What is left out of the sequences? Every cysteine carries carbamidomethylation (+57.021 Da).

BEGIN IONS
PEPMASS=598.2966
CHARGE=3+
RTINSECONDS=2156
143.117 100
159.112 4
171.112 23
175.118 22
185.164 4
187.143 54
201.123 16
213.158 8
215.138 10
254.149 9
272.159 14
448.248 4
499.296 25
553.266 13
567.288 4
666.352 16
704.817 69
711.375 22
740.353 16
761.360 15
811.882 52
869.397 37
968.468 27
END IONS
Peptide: GITIN(deam)TSHVEYETATR (95%)
Mods: deamidation on N5
Chemical formula: C76H121N21O29
Calculated mass: 1791.8639 Da
Fragment matches: 143.12 a2, 171.11 b2, 175.12 y1, 187.14 int. IT-CO, 215.14 int. IT, 254.15 b3-H2O, 272.16 b3, 448.25 y4, 553.27 y9²⁺, 704.82 y12²⁺, 740.35 y6, 761.36 y13²⁺, 811.88 y14²⁺, 869.40 y7, 968.47 y8

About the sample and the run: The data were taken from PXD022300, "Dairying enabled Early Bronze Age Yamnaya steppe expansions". Conditions of this sample: organism: Homo sapiens; material: dental calculus (ancient). Digestion: trypsin. Note that the instrument was Q Exactive HF.